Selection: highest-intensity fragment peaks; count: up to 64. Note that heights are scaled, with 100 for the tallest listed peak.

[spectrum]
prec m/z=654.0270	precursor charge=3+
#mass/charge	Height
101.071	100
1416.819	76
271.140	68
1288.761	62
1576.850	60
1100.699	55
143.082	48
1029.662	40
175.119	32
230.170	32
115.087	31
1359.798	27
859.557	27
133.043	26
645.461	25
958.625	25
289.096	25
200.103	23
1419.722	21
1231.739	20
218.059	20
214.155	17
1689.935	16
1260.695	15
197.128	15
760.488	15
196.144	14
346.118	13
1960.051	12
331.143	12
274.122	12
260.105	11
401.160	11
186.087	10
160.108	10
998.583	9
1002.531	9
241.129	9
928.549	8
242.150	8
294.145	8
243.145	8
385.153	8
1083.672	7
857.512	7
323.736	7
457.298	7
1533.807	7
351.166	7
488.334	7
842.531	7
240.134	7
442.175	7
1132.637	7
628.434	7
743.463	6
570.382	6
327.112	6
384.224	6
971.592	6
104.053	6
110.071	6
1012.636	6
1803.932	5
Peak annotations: y1 +R (175.119); y3 +K[TMT6plex]I (645.461); y4 +D (760.488); y5 +V (859.557); y6 +V (958.625); y7 +A (1029.662); y8 +A (1100.699); y9 +M (1231.739); y10 +G (1288.761); y11 +A (1359.798); y12 +G (1416.819); y13 +C[Carbamidomethyl] (1576.850); y14 +L (1689.935); b2 +AA (143.082); b3 +Q (271.140); b4 +L (384.224); y3-NH3 (628.434); y4-NH3 (743.463); y5-NH3 (842.531); y7-NH3 (1012.636); y8-NH3 (1083.672); a2 (115.087); a3 (243.145); int(GAG) (186.087); int(AQ) (200.103); int(QL-CO) (214.155); int(C[Carbamidomethyl]G) (218.059); int(QL) (242.150); int(AGM) (260.105); int(LC[Carbamidomethyl]) (274.122); int(C[Carbamidomethyl]GA) (289.096); int(LC[Carbamidomethyl]G) (331.143); int(C[Carbamidomethyl]GAG) (346.118); Imm-Q (101.071); Imm-M (104.053); Imm-C(cam) (133.043); whole tag (230.170)
Putative peptide: AAQLC[Carbamidomethyl]GAGMAAVVDK[TMT6plex]IR
Probability correct: 99%
Monoisotopic mass: 1959.0597 Da | Precursor mass error: -0.3 ppm | Explained intensity: 80% | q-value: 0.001 | From protein: Hexokinase-1 (HK1, P19367) | Taxon: Homo sapiens

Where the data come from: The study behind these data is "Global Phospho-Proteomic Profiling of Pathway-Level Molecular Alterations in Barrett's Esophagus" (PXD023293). The sample is from Homo sapiens. Sample conditions: material: esophageal biopsy; multiplexed: Barrett's esophagus, paired adjacent normal and non-Barrett's control biopsies. Proteolysis: trypsin. Source instrument: Q Exactive HF-X. Peaks come from MaxQuant's processed lists, in which most multiply charged fragments are given as 1+.